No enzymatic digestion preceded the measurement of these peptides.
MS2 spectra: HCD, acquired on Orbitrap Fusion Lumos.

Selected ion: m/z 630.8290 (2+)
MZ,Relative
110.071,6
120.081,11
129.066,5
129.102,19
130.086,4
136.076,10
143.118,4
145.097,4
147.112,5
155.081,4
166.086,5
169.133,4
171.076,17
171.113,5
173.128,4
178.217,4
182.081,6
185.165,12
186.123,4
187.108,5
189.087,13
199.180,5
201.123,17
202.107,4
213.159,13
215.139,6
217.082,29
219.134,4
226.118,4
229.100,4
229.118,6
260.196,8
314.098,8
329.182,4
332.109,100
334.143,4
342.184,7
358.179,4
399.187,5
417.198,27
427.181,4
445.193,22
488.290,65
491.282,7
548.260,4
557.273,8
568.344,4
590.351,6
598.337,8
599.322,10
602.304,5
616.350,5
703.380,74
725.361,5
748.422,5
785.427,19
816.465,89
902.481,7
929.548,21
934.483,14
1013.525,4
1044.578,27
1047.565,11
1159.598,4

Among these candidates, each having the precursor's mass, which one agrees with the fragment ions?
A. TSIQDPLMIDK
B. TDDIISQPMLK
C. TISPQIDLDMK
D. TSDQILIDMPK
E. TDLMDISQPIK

The answer is B, TDDIISQPMLK. For the b and y ions, the match counts are 3 for A, 12 for B, 3 for C, 3 for D and 5 for E.

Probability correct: 0.99
Interpreted peaks: 129.102: y1-H2O; 130.086: y1-NH3; 147.112: y1; 173.128: internal IS-CO; 189.087: a2; 201.123: internal IS; 217.082: b2; 226.118: internal QP; 229.100: internal PM; 229.118: internal DI; 260.196: y2; 314.098: b3-H2O; 329.182: internal ISQ; 332.109: b3; 342.184: internal PML; 417.198: a4; 427.181: b4-H2O; 445.193: b4; 488.290: y4; 599.322: y5-NH3; 616.350: y5; 703.380: y6; 816.465: y7; 929.548: y8; 1044.578: y9; 1159.598: y10